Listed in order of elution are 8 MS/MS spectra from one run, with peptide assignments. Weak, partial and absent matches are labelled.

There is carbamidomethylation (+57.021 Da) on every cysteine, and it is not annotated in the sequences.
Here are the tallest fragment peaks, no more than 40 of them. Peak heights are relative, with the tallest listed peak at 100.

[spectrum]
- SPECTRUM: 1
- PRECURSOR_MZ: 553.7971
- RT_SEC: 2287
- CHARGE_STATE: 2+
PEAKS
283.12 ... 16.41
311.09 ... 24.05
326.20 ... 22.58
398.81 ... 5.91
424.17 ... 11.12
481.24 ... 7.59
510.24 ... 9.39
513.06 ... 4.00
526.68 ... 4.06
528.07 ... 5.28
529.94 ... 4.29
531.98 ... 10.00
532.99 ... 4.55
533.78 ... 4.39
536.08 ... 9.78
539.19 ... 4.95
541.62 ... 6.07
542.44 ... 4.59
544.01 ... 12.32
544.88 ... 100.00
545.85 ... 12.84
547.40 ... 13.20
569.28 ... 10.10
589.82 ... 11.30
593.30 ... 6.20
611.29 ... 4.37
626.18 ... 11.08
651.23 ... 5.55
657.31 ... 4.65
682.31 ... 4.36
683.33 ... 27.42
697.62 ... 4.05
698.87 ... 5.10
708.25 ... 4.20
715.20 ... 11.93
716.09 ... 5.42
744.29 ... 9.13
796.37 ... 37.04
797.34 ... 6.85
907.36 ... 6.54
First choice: FYLGGPTSVR[Label:13C(6)15N(4)], leaning
Peak annotations:
544.88,precursor-H2O^2
796.37,y8
683.33,y7
311.09,b2
283.12,a2
424.17,b3
626.18,y6
569.28,y5
510.24,a5
481.24,b4
797.34,y8 isotope
398.81,y8^2

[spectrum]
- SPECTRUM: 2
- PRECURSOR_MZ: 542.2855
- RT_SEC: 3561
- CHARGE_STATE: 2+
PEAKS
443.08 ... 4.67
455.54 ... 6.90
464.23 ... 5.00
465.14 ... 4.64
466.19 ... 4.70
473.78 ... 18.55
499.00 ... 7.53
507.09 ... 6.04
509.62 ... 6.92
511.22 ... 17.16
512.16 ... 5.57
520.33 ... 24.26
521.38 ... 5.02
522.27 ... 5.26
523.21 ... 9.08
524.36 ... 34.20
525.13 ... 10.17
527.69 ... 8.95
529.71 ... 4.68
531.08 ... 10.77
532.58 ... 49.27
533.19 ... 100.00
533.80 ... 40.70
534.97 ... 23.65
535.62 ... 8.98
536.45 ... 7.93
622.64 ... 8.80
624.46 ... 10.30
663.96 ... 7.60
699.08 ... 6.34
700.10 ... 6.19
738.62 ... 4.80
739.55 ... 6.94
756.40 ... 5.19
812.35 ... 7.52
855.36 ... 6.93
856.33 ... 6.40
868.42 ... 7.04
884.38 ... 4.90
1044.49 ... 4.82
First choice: unassigned

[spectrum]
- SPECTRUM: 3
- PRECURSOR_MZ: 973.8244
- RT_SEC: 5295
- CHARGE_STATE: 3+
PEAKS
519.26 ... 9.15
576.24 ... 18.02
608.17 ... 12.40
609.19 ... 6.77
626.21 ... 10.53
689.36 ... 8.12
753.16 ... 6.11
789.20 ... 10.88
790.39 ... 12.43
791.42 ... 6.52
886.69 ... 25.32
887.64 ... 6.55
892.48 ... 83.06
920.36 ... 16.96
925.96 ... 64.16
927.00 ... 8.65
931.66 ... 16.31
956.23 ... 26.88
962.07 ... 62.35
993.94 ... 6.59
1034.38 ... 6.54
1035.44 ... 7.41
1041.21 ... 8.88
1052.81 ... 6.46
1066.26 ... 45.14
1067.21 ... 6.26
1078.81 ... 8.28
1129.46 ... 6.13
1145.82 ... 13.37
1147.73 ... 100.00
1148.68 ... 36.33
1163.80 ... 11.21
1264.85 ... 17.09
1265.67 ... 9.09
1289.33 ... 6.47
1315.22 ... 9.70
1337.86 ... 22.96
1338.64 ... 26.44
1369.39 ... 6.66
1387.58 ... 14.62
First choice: [Carbamyl]-TTPPSVYPLAPGSAAQTNSM[Oxidation]VTLGCLVK, doubtful
Peak annotations:
1147.73,y22^2
925.96,y18^2
1066.26,y21^2
1338.64,y12
1337.86,y26^2 or b26^2
576.24,y5
1387.58,b27^2
790.39,y7
608.17,b6-H2O
1163.80,b23-H2O^2
789.20,b7
626.21,b6
519.26,y4
689.36,y6
1289.33,y25^2

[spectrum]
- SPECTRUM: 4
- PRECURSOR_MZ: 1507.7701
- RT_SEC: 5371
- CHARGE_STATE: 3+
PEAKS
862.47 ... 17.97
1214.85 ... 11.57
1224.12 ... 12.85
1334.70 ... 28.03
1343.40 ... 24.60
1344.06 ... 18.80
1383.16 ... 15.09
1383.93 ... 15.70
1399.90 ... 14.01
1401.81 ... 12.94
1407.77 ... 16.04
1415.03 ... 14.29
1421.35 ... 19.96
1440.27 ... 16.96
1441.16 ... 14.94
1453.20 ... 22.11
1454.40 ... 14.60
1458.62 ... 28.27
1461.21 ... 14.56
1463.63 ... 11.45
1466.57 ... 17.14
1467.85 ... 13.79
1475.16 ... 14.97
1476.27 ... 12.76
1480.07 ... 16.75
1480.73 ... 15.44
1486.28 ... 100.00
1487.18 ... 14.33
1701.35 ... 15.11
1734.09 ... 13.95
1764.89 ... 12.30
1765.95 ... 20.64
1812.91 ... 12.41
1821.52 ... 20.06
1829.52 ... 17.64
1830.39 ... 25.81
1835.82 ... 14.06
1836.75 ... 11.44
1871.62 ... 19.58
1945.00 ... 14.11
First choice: SNM[Oxidation]SGAVQTVEFFGYSLLTGYVFFLMLGTISFFSSLKFIR, doubtful; alternatively SNLAYDIVQLPTGLTGIKVTYM[Oxidation]EEERNFTTEQVTAMLLSK via the M+1 peak, doubtful; alternatively SNLAYDIVQLPTGLTGIKVTYMEEERNFTTEQVTAM[Oxidation]LLSK via the M+1 peak, doubtful
Peak annotations under the best match:
1765.95,y30^2
1344.06,y35^3 or y23^2
1701.35,y29^2

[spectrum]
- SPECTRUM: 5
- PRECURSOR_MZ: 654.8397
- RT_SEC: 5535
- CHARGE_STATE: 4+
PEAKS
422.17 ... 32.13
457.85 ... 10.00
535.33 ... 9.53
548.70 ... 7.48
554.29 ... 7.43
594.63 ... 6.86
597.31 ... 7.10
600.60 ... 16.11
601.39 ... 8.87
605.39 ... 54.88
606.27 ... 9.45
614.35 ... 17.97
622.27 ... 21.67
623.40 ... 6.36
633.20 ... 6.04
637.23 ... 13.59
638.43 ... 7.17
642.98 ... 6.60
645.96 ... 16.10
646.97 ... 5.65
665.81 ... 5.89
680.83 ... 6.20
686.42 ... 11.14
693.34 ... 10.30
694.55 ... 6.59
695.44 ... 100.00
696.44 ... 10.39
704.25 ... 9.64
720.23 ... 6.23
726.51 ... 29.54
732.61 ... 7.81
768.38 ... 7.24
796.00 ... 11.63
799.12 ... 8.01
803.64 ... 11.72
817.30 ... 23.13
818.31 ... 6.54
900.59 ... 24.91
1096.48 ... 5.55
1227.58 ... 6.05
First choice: [Dimethyl]-DVLMTQTPLSLPVSLGDQASISCR, tentative
Peak annotations:
695.44,y13^2
422.17,y3
900.59,y17^2
817.30,b7
622.27,y5
614.35,b11^2
803.64,b15-H2O^2
686.42,y13-H2O^2
693.34,y6
457.85,b8^2
535.33,y4
597.31,y11^2
818.31,b7 isotope
623.40,y5 isotope
1227.58,b11
1096.48,b10-H2O

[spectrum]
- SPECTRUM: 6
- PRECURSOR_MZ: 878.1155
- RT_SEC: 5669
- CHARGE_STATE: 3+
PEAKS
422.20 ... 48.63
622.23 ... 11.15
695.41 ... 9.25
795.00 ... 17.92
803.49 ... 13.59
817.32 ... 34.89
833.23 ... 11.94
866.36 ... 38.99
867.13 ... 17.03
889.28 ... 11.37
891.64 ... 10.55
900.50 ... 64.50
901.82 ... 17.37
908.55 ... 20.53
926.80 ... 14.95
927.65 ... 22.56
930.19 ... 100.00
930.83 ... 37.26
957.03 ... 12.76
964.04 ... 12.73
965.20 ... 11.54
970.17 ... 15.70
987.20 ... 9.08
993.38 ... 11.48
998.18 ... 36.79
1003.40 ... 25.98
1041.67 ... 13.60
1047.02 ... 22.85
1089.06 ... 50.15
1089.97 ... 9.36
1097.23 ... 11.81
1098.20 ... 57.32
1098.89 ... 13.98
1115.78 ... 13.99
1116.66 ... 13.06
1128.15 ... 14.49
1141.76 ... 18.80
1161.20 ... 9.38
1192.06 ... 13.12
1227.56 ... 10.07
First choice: [Dimethyl]-DVLM[Oxidation]TQTPLSLPVSLGDQASISCR, tentative
Peak annotations:
900.50,y17^2
422.20,y3
803.49,y7-H2O
833.23,b7
1097.23,b21-H2O^2
993.38,y9
622.23,y5
891.64,y17-H2O^2
695.41,y13^2

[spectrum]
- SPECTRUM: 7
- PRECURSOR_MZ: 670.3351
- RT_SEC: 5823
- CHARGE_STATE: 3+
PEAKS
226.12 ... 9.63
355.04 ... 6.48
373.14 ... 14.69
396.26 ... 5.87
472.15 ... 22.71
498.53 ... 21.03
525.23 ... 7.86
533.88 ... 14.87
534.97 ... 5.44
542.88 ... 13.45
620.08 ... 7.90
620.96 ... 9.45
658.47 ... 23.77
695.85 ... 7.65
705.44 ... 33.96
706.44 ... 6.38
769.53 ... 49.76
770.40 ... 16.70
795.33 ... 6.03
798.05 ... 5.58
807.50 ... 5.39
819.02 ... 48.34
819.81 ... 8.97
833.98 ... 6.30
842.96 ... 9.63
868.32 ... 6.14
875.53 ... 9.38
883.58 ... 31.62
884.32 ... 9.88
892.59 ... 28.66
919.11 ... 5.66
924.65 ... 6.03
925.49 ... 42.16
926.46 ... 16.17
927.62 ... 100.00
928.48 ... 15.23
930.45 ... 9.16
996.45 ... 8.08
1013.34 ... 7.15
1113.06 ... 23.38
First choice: QIEEQAENAQDSGVEILK[Label:13C(6)15N(2)], tentative
Peak annotations:
927.62,b17^2
925.49,b8-NH3
472.15,a4 or b8^2
498.53,b9-H2O^2 or y9^2
926.46,b8-NH3 isotope
884.32,y16^2
875.53,y16-H2O^2
996.45,y9
525.23,y10-H2O^2
1013.34,b9
868.32,y8
919.11,b17-H2O^2

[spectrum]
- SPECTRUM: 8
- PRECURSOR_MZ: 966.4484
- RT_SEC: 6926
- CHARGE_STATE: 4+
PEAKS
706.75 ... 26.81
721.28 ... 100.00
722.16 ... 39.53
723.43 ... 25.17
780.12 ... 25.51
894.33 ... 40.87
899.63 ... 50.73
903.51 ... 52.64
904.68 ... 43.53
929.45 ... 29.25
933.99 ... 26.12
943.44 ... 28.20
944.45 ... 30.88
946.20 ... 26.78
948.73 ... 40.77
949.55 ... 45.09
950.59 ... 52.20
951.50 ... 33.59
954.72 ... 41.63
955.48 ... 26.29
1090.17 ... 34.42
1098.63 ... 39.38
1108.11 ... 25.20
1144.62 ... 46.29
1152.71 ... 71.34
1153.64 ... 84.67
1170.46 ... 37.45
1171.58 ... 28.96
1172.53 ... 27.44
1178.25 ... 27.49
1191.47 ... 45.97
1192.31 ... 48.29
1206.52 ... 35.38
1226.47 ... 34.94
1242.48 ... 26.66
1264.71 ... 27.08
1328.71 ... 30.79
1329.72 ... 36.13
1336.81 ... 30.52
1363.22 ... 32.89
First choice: DKVSLTCMITDFFPEDITVEWQWNGQPAENYK via the M+1 peak, tentative
Peak annotations:
721.28,y6
1152.71,y19^2
950.59,b16^2
722.16,y6 isotope
1206.52,y10
1226.47,y20^2
1328.71,b22^2
1264.71,b21^2 or b11
706.75,b12^2
780.12,b13^2

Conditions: Digest: trypsin. Spectra from Orbitrap Fusion, fragmentation method CID. Fragment masses are of low resolution, good to about 0.5 m/z.